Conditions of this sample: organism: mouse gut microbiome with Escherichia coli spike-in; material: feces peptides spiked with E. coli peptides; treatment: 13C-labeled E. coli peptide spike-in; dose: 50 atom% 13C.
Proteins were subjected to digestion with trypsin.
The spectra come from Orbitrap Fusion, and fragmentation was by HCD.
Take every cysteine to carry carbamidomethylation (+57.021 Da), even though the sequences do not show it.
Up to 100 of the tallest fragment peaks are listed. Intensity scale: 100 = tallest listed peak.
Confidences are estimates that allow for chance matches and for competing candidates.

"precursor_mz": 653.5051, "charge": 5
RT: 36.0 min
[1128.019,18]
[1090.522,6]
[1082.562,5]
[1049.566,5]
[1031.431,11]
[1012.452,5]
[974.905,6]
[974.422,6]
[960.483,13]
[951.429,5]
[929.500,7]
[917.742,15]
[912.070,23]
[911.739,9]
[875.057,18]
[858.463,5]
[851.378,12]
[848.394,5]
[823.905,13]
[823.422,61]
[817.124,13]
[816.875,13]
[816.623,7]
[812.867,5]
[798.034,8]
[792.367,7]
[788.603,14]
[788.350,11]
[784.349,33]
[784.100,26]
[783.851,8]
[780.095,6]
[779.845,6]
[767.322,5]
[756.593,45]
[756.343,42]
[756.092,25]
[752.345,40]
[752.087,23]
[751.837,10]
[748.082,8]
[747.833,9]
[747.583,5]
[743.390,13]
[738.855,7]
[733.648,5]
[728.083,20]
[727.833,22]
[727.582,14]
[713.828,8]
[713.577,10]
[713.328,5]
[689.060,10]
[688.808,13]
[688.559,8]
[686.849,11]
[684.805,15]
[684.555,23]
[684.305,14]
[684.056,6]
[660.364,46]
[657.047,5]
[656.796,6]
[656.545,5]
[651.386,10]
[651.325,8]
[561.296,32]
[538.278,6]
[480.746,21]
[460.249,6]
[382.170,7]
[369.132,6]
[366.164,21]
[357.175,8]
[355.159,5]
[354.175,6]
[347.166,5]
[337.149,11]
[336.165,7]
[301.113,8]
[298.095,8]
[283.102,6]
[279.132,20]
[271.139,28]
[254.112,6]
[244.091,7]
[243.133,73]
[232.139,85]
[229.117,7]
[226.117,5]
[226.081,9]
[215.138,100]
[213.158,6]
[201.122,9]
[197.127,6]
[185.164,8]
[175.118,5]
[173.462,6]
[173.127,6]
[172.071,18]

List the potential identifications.
IENGVQACHPTGCGHCLANGGLHYVTLDGR - 0.99

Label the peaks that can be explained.
| m/z | ion |
|---|---|
| 175.118 | y1 |
| 232.139 | y2 |
| 347.166 | y3 |
| 460.249 | y4 |
| 561.296 | y5 |
| 660.364 | y6 |
| 823.422 | y7 |
| 960.483 | y8 |
| 480.746 | y8 2+ |
| 651.325 | y12 2+ |
| 686.849 | y13 2+ |
| 743.390 | y14 2+ |
| 1128.019 | y21 2+ |
| 752.345 | y21 3+ |
| 798.034 | y22 3+ |
| 851.378 | y23 3+ |
| 875.057 | y24 3+ |
| 917.742 | y25 3+ |
| 243.133 | b2 |
| 357.175 | b3 |
| 215.138 | a2 |
| 816.623 | precursor 4+ |
| 172.071 | int. NG |
| 173.127 | int. VT-CO |
| 201.122 | int. VT |
| 226.081 | int. EN-H2O |
| 229.117 | int. LD |
| 244.091 | int. EN |
| 271.139 | int. NGV |
| 283.102 | int. ENG-H2O |
| 298.095 | int. CH |
| 301.113 | int. ENG |
| 336.165 | int. HPT |
| 369.132 | int. ACH |
| 816.875 | precursor 4+ iso1 |
| 817.124 | precursor 4+ iso2 |

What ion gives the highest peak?
m/z 215.138 is a2: the first 2 residues (IE), charge 1+, minus CO.